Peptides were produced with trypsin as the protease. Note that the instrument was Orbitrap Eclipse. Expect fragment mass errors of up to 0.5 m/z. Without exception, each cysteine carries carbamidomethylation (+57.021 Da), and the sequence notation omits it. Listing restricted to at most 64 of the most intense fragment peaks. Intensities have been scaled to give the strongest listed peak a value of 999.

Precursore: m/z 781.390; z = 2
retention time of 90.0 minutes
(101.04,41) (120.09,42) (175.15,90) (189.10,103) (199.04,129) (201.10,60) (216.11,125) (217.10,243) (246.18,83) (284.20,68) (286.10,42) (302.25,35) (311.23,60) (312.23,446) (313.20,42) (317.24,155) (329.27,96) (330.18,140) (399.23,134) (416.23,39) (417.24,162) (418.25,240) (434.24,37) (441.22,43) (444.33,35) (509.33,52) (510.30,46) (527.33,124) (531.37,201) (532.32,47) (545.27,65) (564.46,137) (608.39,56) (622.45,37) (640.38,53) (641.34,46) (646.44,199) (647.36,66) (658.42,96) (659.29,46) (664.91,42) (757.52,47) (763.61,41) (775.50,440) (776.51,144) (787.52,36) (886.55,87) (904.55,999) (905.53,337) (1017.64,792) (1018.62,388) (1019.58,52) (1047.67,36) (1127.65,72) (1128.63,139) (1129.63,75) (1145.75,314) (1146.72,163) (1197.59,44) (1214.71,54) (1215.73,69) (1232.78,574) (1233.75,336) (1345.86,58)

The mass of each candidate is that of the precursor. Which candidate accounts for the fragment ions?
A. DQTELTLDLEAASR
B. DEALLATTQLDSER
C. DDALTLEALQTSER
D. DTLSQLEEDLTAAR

The peptide is DTLSQLEEDLTAAR (D). Count the b and y ions that match: 3 for A, 3 for B, 2 for C and 19 for D.

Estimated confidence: 99%
Labelled peaks:
- 175.15: y1
- 189.10: a2
- 199.04: b2-H2O
- 217.10: b2
- 246.18: y2
- 302.25: a3
- 312.23: b3-H2O
- 317.24: y3
- 330.18: b3
- 399.23: b4-H2O
- 417.24: b4
- 418.25: y4
- 509.33: y9^2
- 527.33: b5-H2O
- 531.37: y5
- 532.32: y5 13C
- 545.27: b5
- 564.46: y10-H2O^2
- 640.38: b6-H2O
- 646.44: y6
- 647.36: y6 13C
- 658.42: b6
- 659.29: b6 13C
- 757.52: y7-H2O
- 775.50: y7
- 776.51: y7 13C
- 787.52: b7
- 886.55: y8-H2O
- 904.55: y8
- 905.53: y8 13C
- 1017.64: y9
- 1018.62: y9 13C
- 1128.63: y10-NH3
- 1129.63: y10-NH3 13C
- 1145.75: y10
- 1146.72: y10 13C
- 1214.71: y11-H2O
- 1215.73: y11-NH3
- 1232.78: y11
- 1233.75: y11 13C
- 1345.86: y12